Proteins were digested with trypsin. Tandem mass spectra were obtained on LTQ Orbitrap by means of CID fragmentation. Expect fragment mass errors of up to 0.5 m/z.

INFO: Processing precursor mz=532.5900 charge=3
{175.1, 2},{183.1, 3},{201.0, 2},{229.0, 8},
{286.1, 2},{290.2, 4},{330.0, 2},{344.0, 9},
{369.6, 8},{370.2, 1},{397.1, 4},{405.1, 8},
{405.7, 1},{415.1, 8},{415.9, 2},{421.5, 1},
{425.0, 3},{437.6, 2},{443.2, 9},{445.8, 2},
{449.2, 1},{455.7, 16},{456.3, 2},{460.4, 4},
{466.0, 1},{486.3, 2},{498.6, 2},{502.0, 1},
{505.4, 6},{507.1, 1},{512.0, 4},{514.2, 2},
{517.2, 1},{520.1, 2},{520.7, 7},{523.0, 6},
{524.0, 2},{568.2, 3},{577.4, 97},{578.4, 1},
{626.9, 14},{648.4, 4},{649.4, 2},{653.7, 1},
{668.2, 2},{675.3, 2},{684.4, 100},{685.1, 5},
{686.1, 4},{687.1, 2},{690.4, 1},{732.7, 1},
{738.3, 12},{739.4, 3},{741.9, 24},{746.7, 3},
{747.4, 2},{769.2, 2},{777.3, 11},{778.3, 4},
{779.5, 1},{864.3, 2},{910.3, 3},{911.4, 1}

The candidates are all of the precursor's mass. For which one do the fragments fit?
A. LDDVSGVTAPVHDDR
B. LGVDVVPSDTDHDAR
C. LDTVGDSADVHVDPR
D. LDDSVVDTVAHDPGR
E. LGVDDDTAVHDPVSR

A.

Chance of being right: 90%
Assigned peaks:
  201.0 a2
  229.0 b2
  290.2 y2
  344.0 b3
  369.6 y6 2+
  443.2 b4
  455.7 y8 2+
  505.4 y9 2+
  568.2 y11-H2O 2+
  577.4 y11 2+
  626.9 y12 2+
  684.4 y13 2+
  738.3 y6
  739.4 y6 M+1
  741.9 y14 2+
  910.3 y8
  911.4 y8 M+1